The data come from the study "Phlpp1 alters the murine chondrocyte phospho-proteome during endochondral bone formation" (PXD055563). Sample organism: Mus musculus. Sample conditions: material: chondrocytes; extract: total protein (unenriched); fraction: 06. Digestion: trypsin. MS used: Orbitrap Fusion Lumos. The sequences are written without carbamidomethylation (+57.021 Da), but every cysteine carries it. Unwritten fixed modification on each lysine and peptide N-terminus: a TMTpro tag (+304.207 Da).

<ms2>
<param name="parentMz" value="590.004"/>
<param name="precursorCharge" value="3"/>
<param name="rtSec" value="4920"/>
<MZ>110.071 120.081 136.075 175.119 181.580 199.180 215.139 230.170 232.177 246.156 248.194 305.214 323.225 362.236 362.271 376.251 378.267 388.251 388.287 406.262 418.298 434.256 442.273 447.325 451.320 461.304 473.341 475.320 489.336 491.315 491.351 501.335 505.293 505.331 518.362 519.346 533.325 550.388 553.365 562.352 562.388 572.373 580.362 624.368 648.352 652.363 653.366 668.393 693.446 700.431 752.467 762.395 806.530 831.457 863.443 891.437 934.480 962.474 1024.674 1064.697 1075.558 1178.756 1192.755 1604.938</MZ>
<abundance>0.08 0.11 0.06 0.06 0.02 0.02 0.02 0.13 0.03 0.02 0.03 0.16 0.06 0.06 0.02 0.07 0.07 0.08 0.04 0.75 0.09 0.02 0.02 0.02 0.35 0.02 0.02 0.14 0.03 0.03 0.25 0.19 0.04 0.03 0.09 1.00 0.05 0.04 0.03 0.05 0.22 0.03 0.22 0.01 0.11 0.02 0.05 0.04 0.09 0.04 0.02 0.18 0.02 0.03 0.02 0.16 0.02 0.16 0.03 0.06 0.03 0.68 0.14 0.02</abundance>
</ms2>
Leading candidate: LDDNEALIEK
Confidence: 99%
Mods: only the fixed ones
Elemental formula: C65[13C]14H132N14[15N]4O26
Theoretical neutral mass: 1766.9911 Da
Intensity explained: 25%
Precursor neutral mass: 1766.990 Da
Residues whose order the peaks leave open: none
Ions assigned: tag ion (305.214), b(1)+ (418.298), y(1)+ (451.320), a(2)+ (505.331), b(2)+ (533.325), y(2)-H2O+ (562.352), y(2)+ (580.362), b(3)+ (648.352), y(3)+ (693.446), b(4)+ (762.395), y(4)+ (806.530), a(5)+ (863.443), b(5)+ (891.437), a(6)+ (934.480), b(6)+ (962.474), b(7)+ (1075.558)